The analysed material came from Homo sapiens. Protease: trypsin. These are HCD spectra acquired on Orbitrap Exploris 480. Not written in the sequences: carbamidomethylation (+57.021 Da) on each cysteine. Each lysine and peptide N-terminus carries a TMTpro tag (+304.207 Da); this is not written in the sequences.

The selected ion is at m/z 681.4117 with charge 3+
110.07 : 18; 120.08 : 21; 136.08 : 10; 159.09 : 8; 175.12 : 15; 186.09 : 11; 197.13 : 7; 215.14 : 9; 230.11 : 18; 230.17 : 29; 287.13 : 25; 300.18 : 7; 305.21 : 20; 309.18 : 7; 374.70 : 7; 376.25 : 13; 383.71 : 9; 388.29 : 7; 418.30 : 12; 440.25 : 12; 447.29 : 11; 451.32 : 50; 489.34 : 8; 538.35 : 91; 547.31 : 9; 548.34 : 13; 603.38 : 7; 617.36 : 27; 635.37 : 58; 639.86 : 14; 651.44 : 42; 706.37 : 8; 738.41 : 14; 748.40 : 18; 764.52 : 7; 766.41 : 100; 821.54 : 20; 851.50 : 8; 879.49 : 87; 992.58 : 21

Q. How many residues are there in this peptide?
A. Length: 14 residues.

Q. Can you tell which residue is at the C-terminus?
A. K = lysine.

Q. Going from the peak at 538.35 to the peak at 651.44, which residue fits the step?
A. A difference of 113.09 is observed; it matches leucine or isoleucine (L/I), residue mass 113.08.

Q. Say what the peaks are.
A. 186.09 int(QG), 197.13 int(IT-H2O), 215.14 int(IT), 230.11 int(TQ), 287.13 int(TQG), 305.21 tag ion, 376.25 b1, 447.29 b2, 451.32 y1, 538.35 y2, 548.34 b3, 617.36 b4-H2O, 635.37 b4, 651.44 y3, 738.41 a5, 748.40 b5-H2O, 764.52 y4, 766.41 b5, 821.54 y5, 851.50 a6, 879.49 b6, 992.58 b7

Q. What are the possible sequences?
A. AATSMLITQGLISK
Reliability: 0.99

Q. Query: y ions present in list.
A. y1, y2, y3, y4 and y5.